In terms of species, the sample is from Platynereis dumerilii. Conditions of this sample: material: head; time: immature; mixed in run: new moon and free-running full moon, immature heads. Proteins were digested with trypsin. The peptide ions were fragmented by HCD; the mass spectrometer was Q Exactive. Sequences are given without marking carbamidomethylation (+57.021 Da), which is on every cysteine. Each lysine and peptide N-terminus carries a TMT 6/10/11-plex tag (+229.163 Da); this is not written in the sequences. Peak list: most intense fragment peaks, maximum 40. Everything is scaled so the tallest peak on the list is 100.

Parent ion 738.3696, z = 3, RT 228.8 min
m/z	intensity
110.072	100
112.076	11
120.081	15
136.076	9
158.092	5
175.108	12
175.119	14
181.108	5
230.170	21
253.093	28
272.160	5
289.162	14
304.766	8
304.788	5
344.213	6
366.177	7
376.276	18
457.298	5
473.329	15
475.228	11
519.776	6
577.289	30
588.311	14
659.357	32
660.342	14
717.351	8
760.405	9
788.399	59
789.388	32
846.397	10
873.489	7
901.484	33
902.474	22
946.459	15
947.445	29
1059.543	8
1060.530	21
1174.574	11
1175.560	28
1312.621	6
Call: NLSDEIHDITEQ[Deamidated]LGEGGR (confidence 99%)
Modifications: deamidation on Q12
Elemental formula: C89[13C]4H150N25[15N]O36
Theoretical neutral mass: 2212.0811 Da
Mass error: +2.7 ppm
Explained intensity: 71%
Bond coverage: 14 of 17
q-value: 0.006
Observed mass: 2212.087 Da
Stretches of unproven order: S3-D4, G14-E15
Peak identities:
| m/z | ion |
|---|---|
| 110.072 | immonium H |
| 158.092 | y1-NH3+ |
| 175.119 | y1+ |
| 230.170 | whole tag |
| 253.093 | internal-HD |
| 289.162 | y3+ |
| 344.213 | b1+ |
| 366.177 | internal-IHD |
| 457.298 | b2+ |
| 475.228 | y5+ |
| 519.776 | b7++ |
| 577.289 | b8++ |
| 588.311 | y6+ |
| 659.357 | b4+ |
| 717.351 | y7+ |
| 760.405 | a5+ |
| 788.399 | b5+ |
| 846.397 | y8+ |
| 873.489 | a6+ |
| 901.484 | b6+ |
| 947.445 | y9+ |
| 1060.530 | y10+ |
| 1175.560 | y11+ |
| 1312.621 | y12+ |